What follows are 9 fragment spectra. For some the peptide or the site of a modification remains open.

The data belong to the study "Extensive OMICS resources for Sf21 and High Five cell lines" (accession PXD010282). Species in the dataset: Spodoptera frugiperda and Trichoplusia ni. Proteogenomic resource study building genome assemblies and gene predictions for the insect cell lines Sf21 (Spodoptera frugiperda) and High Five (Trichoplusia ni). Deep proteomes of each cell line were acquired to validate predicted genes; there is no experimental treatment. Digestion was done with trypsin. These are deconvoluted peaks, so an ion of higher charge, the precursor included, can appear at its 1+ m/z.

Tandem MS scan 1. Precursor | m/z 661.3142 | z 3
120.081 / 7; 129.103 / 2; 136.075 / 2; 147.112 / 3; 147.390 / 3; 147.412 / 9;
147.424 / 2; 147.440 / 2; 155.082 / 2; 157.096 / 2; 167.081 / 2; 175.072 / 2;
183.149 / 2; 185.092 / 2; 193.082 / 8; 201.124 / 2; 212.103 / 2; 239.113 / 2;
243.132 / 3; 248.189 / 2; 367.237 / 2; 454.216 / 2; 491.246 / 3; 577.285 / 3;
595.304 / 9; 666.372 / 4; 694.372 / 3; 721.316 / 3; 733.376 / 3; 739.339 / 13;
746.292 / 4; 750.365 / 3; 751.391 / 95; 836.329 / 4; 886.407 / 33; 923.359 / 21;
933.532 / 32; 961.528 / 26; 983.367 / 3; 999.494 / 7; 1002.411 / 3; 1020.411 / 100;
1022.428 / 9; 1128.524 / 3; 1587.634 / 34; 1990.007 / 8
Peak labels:
  120.081 immonium F
  129.103 y1-H2O
  147.112 y1
  155.082 internal GP
  157.096 internal VG
  167.081 internal PS-H2O
  185.092 internal PS
  367.237 internal VGPL
  491.246 y5
  577.285 b5-H2O
  595.304 b5
  666.372 a6
  694.372 b6
  733.376 b7-H2O
  751.391 b7
  836.329 y8
  923.359 y9
  933.532 a9
  961.528 b9
  1002.411 y10-H2O
  1020.411 y10
Ranking:
- RFFGSVGPLPSDDDAGSEK as its M+1 isotope [90%]

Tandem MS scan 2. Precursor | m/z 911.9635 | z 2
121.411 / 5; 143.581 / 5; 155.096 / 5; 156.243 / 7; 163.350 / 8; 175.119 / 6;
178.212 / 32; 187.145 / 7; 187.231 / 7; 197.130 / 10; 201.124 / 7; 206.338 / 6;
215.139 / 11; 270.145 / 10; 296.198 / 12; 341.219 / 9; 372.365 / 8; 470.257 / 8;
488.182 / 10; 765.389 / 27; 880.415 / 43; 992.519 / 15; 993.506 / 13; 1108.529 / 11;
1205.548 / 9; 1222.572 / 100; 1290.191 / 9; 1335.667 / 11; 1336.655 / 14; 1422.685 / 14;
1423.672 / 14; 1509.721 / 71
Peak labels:
  175.119 y1
  187.145 a2
  197.130 b2-H2O
  201.124 internal TV
  215.139 b2
  296.198 b3-H2O
  470.257 b5-H2O
  765.389 y6
  880.415 y7
  993.506 y8
  1108.529 y9
  1205.548 y10-NH3
  1222.572 y10
  1335.667 y11
  1422.685 y12
  1509.721 y13
Ranking:
- ITVSSINDIN[Deamidated]SFNLER [98%]

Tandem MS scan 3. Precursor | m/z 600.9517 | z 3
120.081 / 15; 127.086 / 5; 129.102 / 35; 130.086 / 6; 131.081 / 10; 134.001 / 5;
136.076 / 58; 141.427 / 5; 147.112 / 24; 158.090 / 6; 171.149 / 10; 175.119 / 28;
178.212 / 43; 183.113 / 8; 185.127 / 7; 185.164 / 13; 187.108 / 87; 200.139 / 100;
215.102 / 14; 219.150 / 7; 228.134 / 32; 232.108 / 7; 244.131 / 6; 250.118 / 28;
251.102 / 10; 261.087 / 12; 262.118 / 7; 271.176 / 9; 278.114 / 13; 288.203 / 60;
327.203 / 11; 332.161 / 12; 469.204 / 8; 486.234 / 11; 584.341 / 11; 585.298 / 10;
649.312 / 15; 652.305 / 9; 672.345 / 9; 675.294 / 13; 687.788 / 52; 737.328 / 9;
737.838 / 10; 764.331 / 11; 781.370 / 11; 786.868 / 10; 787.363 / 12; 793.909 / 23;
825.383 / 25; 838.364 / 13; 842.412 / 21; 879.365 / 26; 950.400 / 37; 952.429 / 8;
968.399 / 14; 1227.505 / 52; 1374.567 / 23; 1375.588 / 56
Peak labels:
  120.081 immonium F
  129.102 y1-H2O
  130.086 y1-NH3
  136.076 immonium Y
  147.112 y1
  200.139 a2
  228.134 b2
  262.118 internal FGG
  278.114 internal GGY
  327.203 b3
  649.312 y5
  687.788 y12^2
  737.328 y13^2
  764.331 y6
  786.868 y14^2
  787.363 y14^2 isotope
  879.365 y7
  950.400 y8
  1227.505 y11
  1374.567 y12
Ranking:
- NIVVFGGYADDGREC[Carbamidomethyl]K as its M+1 isotope [99%]

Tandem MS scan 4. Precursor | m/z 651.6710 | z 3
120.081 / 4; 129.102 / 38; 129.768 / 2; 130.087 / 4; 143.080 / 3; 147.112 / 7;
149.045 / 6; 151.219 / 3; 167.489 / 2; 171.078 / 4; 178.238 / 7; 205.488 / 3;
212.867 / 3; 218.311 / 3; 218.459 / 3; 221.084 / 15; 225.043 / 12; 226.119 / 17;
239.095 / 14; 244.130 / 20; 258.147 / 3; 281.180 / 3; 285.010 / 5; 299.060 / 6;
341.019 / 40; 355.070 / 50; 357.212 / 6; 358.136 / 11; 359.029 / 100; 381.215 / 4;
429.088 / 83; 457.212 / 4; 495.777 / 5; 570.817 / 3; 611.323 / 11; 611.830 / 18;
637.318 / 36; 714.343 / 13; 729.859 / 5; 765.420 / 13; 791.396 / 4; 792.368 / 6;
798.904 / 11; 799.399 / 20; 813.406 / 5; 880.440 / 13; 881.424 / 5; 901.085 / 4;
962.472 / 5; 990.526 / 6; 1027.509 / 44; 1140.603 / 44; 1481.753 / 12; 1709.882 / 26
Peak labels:
  120.081 immonium F
  129.102 y1-H2O
  130.087 y1-NH3
  147.112 y1
  226.119 b2-H2O
  244.130 b2
  258.147 y2-H2O
  357.212 b3
  358.136 internal N[Deamidated]NQ
  611.323 y10-H2O^2
  611.830 y10-NH3^2
  637.318 y5
  714.343 b6
  765.420 y6
  798.904 y13^2
  799.399 y13^2 isotope
  813.406 b7
  880.440 y7
  1027.509 y8
  1140.603 y9
  1481.753 y12
  1709.882 y14
Ranking:
- DKLN[Deamidated]NQVLFDKPTYEK [55%]
- DKLNN[Deamidated]QVLFDKPTYEK [40%]
- DKLNNQ[Deamidated]VLFDKPTYEK [5%]
The site of the modification is ambiguous.

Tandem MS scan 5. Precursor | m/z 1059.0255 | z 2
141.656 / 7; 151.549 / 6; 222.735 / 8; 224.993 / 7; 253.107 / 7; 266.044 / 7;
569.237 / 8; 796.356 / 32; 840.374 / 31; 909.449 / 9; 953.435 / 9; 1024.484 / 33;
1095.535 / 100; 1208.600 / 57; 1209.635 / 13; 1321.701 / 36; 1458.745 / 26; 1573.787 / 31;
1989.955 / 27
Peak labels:
  796.356 b8
  840.374 y6
  909.449 b9
  953.435 y7
  1024.484 y8
  1095.535 y9
  1208.600 y10
  1321.701 y11
  1458.745 y12
  1573.787 y13
Ranking:
- IGAQSSN[Deamidated]HLIAAIYNEQMR [80%]

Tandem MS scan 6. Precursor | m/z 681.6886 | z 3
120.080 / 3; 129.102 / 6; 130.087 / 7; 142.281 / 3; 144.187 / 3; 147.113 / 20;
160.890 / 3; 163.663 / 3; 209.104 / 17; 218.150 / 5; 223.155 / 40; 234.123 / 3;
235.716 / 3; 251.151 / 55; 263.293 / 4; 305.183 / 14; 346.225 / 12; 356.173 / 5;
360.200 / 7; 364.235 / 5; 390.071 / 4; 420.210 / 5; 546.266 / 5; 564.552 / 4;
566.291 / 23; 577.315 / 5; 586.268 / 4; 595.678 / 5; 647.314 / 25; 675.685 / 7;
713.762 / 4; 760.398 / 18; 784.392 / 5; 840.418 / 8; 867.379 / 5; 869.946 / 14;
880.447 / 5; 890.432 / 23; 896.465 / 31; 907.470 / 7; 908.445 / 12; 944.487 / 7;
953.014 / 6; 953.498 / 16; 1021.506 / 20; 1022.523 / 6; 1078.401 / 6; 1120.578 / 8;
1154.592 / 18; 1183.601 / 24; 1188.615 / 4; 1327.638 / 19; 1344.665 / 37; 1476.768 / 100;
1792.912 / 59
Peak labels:
  129.102 y1-H2O
  130.087 y1-NH3
  147.113 y1
  218.150 y2
  223.155 a2
  251.151 b2
  305.183 y3
  346.225 b3-H2O
  364.235 b3
  420.210 y4
  566.291 b5
  675.685 prec-NH3^3
  890.432 y8
  896.465 y16^2
  944.487 y17-NH3^2
  1183.601 y11
  1476.768 y13
Ranking:
- HLLSDHRPPVPIMEDSAK as its M+1 isotope [99%]

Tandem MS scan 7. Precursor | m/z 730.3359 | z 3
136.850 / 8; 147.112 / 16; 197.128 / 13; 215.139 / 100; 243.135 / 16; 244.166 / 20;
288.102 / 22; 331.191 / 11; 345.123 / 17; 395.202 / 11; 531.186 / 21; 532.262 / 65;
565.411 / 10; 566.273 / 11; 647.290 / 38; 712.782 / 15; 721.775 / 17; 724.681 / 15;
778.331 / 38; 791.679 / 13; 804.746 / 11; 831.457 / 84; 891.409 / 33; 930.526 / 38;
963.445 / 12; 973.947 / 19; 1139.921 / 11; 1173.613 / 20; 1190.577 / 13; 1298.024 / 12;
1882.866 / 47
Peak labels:
  215.139 a2
  243.135 b2
  395.202 y3
  532.262 y4
  647.290 y5
  778.331 y6
  891.409 y7
Ranking:
- EIAGLEHGGM[Oxidation]AGSALMDHYGR as its M+1 isotope [90%]

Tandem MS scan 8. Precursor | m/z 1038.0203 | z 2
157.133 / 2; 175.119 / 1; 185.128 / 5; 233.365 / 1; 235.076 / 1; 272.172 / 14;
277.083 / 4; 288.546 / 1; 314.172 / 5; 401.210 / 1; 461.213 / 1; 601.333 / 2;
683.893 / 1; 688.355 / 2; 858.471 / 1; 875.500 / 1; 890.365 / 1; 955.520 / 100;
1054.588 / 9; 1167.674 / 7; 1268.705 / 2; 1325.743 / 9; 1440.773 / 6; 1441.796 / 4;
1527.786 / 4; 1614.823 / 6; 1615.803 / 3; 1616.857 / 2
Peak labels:
  157.133 a2
  175.119 y1
  185.128 b2
  235.076 internal M[Oxidation]S
  272.172 y2
  277.083 internal EM[Oxidation]
  314.172 b3
  401.210 y3
  461.213 b4
  601.333 y5
  688.355 y6
  858.471 y8
  890.365 b9-H2O
  955.520 y9
  1054.588 y10
  1167.674 y11
  1268.705 y12
  1325.743 y13
  1440.773 y14
  1527.786 y15
  1614.823 y16
Ranking:
- ALEM[Oxidation]SSN[Deamidated]GTLVPGLSTVEPR [99%]

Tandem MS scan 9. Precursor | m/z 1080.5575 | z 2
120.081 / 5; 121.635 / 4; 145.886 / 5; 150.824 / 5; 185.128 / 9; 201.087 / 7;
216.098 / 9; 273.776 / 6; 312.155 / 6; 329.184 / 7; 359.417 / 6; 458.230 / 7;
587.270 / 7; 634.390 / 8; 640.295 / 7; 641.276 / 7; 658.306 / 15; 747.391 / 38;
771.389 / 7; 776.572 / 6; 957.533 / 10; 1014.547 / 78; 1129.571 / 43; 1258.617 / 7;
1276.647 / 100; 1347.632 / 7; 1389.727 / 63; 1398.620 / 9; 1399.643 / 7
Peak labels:
  120.081 immonium F
  185.128 b2
  201.087 internal AE
  216.098 internal SQ
  329.184 internal SQL
  640.295 b6-H2O
  641.276 b6-NH3
  658.306 b6
  747.391 y7
  771.389 b7
  957.533 y9
  1014.547 y10
  1129.571 y11
  1276.647 y12
  1389.727 y13
Ranking:
- IAEESQLIFN[Deamidated]GPIGSLDEVK [90%]